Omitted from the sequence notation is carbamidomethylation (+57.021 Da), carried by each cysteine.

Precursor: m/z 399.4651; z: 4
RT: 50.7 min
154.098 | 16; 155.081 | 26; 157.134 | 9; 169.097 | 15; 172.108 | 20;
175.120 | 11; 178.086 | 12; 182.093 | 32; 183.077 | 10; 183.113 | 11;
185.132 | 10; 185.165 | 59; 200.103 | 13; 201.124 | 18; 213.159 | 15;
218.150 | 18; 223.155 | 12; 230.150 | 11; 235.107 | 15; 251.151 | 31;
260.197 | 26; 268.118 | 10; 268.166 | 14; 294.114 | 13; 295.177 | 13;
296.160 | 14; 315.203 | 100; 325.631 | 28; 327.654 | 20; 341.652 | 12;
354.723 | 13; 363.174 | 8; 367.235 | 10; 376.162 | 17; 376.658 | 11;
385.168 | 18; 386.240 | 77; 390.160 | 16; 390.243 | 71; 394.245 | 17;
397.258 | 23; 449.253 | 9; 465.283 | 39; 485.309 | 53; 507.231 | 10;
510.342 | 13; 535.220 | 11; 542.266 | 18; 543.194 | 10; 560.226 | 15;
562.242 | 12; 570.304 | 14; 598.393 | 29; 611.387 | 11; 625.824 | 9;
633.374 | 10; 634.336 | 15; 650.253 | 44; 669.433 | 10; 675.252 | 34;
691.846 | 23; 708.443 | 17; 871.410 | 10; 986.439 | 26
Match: VLDQCRDPTLHLK
Confidence: 99%
Modifications: only the fixed ones
Molecular formula: C68H115N21O21S
Theoretical neutral mass: 1593.8297 Da
Precursor error: +1.0 ppm
Taxon: Bombyx mori
Order not fixed by the main ion series: V1-L2, C5-D7, L12-K13
Fragment matches: 185.17 is a2, 213.16 is b2, 260.20 is y2, 354.72 is y6++, 397.26 is y3, 510.34 is y4, 570.30 is y9++, 611.39 is y5, 625.82 is y10-NH3++, 634.34 is y10++, 691.85 is y11++, 708.44 is y6

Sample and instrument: Origin (species): Bombyx mori. Sample conditions: material: whole animal; time: egg, freshly laid (white); stage: egg. The proteins had been digested by trypsin. The measurements used Orbitrap Exploris 480 as the mass spectrometer and HCD for fragmentation.